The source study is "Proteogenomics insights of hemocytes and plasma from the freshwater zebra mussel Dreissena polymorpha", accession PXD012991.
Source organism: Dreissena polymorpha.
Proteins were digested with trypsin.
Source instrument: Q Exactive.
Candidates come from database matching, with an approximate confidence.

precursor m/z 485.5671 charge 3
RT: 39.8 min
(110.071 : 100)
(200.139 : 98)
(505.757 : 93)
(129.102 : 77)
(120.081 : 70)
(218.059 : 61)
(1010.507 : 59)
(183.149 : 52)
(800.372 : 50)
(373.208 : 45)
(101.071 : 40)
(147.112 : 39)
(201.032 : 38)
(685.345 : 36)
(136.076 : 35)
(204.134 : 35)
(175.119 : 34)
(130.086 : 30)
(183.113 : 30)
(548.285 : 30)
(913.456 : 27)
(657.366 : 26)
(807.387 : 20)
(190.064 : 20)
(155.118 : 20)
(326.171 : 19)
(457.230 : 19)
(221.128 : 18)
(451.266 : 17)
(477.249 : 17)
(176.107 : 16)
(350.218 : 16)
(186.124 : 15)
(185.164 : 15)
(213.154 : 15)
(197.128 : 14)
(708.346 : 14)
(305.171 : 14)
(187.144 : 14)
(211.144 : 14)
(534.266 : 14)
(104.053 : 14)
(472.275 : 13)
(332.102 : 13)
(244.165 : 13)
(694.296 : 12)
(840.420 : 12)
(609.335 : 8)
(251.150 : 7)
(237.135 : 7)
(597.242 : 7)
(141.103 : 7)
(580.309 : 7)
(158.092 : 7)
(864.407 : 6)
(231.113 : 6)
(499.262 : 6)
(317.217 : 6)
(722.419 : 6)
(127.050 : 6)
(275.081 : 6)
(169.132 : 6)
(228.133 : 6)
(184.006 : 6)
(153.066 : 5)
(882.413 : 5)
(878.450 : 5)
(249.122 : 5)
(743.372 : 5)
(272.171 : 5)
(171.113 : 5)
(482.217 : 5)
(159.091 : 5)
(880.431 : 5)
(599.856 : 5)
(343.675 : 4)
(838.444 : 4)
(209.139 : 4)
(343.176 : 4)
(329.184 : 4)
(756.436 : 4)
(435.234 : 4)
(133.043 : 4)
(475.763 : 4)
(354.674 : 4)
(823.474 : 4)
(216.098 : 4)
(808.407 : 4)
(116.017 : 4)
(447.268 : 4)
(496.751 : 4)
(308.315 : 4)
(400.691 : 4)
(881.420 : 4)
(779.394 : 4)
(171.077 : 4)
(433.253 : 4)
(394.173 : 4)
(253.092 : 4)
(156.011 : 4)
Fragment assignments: [(147.11, "y1 +K"), (204.13, "y2 +G"), (317.22, "y3 +L"), (477.25, "y4 +C(+57.02)"), (548.29, "y5 +A"), (685.35, "y6 +H"), (343.18, "y6 2+"), (800.37, "y7 +D"), (400.69, "y7 2+"), (913.46, "y8 +L"), (457.23, "y8 2+"), (1010.51, "y9 +P"), (505.76, "y9 2+"), (218.06, "b2 +GC(+57.02)"), (332.10, "b3 +N"), (129.10, "y1-H2O"), (130.09, "y1-NH3"), (186.12, "y2-H2O"), (496.75, "y9-H2O 2+"), (190.06, "a2"), (326.17, "internal PLD"), (482.22, "internal HAC(+57.02)L"), (534.27, "internal PLDHA"), (694.30, "internal PLDHAC(+57.02)"), (110.07, "immonium H"), (133.04, "immonium C(cam)")]
Shortlist:
* GC(+57.02)NIPLDHAC(+57.02)LGK - 0.99
Cleavages seen: 11 of 12; Neutral mass: 1453.679 Da; Stretches of unproven order: G1-C2